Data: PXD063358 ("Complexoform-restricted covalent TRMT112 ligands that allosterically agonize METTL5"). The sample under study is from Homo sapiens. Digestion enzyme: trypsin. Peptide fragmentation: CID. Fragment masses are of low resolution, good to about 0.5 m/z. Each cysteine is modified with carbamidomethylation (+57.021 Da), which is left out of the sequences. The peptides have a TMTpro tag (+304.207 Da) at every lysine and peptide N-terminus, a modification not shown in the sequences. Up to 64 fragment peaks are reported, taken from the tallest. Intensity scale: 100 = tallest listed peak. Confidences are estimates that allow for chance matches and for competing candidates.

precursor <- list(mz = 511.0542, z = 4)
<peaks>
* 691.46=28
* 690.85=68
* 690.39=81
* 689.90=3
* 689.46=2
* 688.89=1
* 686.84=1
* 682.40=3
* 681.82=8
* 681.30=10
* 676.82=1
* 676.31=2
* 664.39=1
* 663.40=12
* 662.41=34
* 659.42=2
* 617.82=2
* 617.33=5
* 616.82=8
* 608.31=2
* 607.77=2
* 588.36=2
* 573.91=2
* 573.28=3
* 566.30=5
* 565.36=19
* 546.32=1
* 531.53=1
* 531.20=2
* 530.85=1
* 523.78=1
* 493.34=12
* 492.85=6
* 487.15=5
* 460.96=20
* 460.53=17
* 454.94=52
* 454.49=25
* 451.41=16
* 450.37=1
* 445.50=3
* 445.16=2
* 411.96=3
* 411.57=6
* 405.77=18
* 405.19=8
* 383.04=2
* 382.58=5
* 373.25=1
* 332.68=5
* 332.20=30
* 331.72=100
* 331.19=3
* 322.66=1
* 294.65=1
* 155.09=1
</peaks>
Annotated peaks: y1 +K (451.41), y3 +GG (565.36), y4 +P (662.41), y4^2 (331.72), y5^2 +F (405.19), b5^2 (573.28), b6^2 +S (616.82), b7^2 +F (690.39), b7^3 (460.96), b8^3 +P (493.34), b7-H2O^2 (681.30), y3 iso1 (566.30), y4 iso1 (663.40)
Suggested sequence: HKGDVSFPGGK
ID confidence: 0.99
Alternatives: none found
Modifications: only the fixed ones
Calculated monoisotopic mass: 2040.1938 Da
Precursor mass error: -3.0 ppm
Explained intensity: 49%
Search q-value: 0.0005
Source protein: Mitochondrial coenzyme A diphosphatase NUDT8 (NUDT8, Q8WV74)
Residues: 60-70
Organism: Homo sapiens